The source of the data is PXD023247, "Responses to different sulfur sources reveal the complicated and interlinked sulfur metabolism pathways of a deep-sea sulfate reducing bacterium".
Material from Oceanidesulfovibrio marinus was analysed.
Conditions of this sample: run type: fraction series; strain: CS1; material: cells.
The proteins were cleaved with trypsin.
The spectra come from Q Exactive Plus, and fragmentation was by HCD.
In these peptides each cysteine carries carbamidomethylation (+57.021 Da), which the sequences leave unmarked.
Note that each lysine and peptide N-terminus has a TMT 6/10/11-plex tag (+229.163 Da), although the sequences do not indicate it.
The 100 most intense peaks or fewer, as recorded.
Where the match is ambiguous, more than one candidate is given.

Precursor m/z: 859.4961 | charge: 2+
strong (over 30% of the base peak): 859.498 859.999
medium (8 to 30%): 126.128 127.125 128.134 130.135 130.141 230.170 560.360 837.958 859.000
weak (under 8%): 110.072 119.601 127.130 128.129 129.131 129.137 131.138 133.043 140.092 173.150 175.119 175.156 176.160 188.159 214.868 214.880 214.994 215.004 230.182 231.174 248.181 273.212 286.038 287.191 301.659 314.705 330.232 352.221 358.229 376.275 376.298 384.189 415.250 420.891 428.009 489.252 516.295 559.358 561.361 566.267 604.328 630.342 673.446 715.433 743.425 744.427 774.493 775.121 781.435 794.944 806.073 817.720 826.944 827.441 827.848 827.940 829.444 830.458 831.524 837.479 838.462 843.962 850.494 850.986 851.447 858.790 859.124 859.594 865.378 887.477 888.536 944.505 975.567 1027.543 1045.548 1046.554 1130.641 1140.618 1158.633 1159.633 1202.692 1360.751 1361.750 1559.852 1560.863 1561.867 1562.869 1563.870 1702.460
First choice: GAGTNLSGGTIPSK [99%]
PTMs: only the fixed ones
Formula: C68[13C]8H130N18[15N]2O24
Calculated mass: 1716.9776 Da
Precursor mass error: +0.0 ppm
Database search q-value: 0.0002
Source protein: FAD-binding protein (DQK91_10490, A0A6P1ZFW2)
Position in protein: 71-84
Species: Oceanidesulfovibrio marinus
Neutral mass: 1716.978 Da
Residues the ladder does not order: P12-S13
Fragment annotation: 126.128 [tag reporter] | 127.125 [tag reporter] | 127.130 [tag reporter] | 128.129 [tag reporter] | 128.134 [tag reporter] | 129.131 [tag reporter] | 129.137 [tag reporter] | 130.135 [tag reporter] | 130.141 [tag reporter] | 131.138 [tag reporter] | 230.170 [tag ion] | 231.174 [tag ion iso1] | 287.191 [b1] | 330.232 [a2] | 358.229 [b2] | 376.275 [y1] | 415.250 [b3] | 516.295 [b4] | 560.360 [y3] | 561.361 [y3 iso1] | 630.342 [b5] | 673.446 [y4] | 715.433 [a6] | 743.425 [b6] | 744.427 [b6 iso1] | 774.493 [y5] | 830.458 [b7] | 850.494 [precursor-H2O 2+] | 859.498 [precursor 2+] | 859.999 [precursor 2+ iso1] | 887.477 [b8] | 888.536 [y7] | 944.505 [b9] | 975.567 [y8] | 1027.543 [b10-H2O] | 1045.548 [b10] | 1046.554 [b10 iso1] | 1130.641 [a11] | 1140.618 [b11-H2O] | 1158.633 [b11] | 1159.633 [b11 iso1] | 1202.692 [y10] | 1360.751 [y12] | 1361.750 [y12 iso1]